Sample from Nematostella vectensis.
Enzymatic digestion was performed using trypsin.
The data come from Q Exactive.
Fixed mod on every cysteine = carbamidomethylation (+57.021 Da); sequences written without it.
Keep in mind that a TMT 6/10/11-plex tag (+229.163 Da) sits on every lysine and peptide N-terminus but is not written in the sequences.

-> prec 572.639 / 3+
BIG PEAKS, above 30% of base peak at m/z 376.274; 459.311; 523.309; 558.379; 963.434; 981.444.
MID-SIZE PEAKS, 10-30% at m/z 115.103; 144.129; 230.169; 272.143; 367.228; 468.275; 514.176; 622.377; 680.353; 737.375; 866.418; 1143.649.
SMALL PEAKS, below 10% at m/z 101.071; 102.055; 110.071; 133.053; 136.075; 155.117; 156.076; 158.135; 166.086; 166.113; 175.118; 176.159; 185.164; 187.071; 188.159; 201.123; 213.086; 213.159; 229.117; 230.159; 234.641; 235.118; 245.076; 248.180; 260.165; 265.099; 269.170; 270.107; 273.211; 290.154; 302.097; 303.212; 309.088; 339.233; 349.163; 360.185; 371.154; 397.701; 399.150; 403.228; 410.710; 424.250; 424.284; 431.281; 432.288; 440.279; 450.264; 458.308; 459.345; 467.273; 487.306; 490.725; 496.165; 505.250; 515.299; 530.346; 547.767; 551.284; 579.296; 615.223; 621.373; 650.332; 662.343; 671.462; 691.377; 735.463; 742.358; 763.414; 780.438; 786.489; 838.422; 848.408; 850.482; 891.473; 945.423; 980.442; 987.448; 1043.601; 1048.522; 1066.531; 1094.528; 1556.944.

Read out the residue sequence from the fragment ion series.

For the precursor at m/z 572.639 in charge state 3+, the neutral mass is 1714.895 Da.

In the y series, reading runs from the C-terminus and begins at water plus a proton (19.018):
y1 376.274: +357.256 = K(+229.16)
y2 523.309: +147.035 = M(+15.99)
y3 622.377: +99.068 = V
y4 735.463: +113.086 = L/I
y5 850.482: +115.019 = D
Subtracting the last y ion from MH+: 865.42 = a gap, left open

Reading the b ions from the N-terminus, with a proton (1.007) as the start:
b1 367.228: +366.221 = H with the terminal +229.16
b2 468.275: +101.047 = T
b4 680.353: +212.078 = a gap that fits D + P (order open)
b5 737.375: +57.022 = G
b6 866.418: +129.043 = E
b7 981.444: +115.026 = D
b8 1094.528: +113.084 = L/I
Last b -> MH+ - H2O (whole peptide): 603.36 = a gap, left open

What the steps support is HT{212.078}GEDLVM[Oxidation]K; they leave the rest open. Any L could be I.

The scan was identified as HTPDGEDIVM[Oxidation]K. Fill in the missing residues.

212.078 Da is PD, whose residues add up to 212.080.
The whole peptide comes to 1714.897 Da, against 1714.895 measured.

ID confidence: 99%
Annotation: 981.44 = b7, 459.31 = y2-CH4SO, 558.38 = y3-CH4SO, 376.27 = y1, 963.43 = b7-H2O, 523.31 = y2, 468.28 = b2, 230.17 = cleaved tag, 622.38 = y3, 680.35 = b4, 367.23 = b1, 866.42 = b6, 737.38 = b5, 514.18 = internal PDGED, 662.34 = b4-H2O, 838.42 = a6, 110.07 = imm H, 201.12 = internal DI-CO, 213.09 = internal PD, 848.41 = b6-H2O, 1066.53 = a8, 360.19 = b5-H2O 2+, 185.16 = internal IV-CO, 786.49 = y5-CH4SO, 1094.53 = b8, 102.06 = imm E, 440.28 = a2, 270.11 = internal PDG, 302.10 = internal DGE, 671.46 = y4-CH4SO, 229.12 = internal DI, 245.08 = internal ED, 339.23 = a1, 399.15 = internal PDGE, 371.15 = internal TPDG, 234.64 = b2 2+, 213.16 = internal IV, 450.26 = b2-H2O, 187.07 = internal GE, 850.48 = y5, 547.77 = b8 2+, 735.46 = y4